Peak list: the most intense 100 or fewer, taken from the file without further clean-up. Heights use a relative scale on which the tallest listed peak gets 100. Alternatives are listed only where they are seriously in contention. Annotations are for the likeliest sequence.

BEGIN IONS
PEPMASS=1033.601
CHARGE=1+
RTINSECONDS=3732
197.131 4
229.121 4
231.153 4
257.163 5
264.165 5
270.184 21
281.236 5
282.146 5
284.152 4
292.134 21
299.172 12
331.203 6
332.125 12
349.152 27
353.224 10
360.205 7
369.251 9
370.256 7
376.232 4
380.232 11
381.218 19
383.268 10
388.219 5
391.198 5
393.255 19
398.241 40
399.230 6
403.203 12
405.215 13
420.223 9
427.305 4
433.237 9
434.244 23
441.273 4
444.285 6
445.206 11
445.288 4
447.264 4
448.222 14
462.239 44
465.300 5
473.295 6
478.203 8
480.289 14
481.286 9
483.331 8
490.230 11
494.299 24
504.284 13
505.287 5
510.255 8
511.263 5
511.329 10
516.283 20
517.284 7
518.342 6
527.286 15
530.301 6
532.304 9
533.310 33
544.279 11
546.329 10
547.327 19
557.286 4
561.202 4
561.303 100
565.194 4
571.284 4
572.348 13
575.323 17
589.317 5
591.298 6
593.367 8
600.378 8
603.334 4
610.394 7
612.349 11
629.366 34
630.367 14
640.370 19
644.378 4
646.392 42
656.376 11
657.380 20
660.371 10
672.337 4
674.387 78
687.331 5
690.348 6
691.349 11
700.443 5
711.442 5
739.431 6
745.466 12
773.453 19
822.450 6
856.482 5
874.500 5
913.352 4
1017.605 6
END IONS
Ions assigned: y3 +VEI at 360.205, y4 +L at 473.295, b3 +VLY at 376.232, b4 +Q at 504.284, b5 +G at 561.303, b6 +L at 674.387, b7 +V at 773.453, y6-18 at 640.370, b5-17 at 544.279, b6-18 at 656.376, a5 at 533.310, a6 at 646.392, a7 at 745.466, int(GLV) at 270.184, int(QGL) at 299.172, int(YQG) at 349.152, int(QGLV) at 398.241, int(LYQ) at 405.215, int(LYQG) at 462.239, b4 13C at 505.287
Hits:
#1 VLYQGLVEI - high, 99%
Mods: none | Intensity explained: 42% | Bond coverage: 5 of 8 | Source protein: MHC class II regulatory factor RFX1 (RFX1, P22670) | Observed mass: 1032.594 Da

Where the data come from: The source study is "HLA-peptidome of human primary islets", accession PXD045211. The sample was taken from Homo sapiens. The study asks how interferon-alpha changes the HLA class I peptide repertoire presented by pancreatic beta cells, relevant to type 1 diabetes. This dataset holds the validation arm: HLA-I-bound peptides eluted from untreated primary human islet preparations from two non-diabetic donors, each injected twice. Islets lysed by bead beating in IGEPAL buffer; HLA-I complexes immunoprecipitated with W6/32 beads, peptides acid-eluted, 5 kDa filtered, C18 cleaned; nanoElute Aurora C18 60 min gradient on timsTOF SCP, DDA-PASEF. Note that the peptides were measured with no protease digestion. Note that the instrument was timsTOF SCP.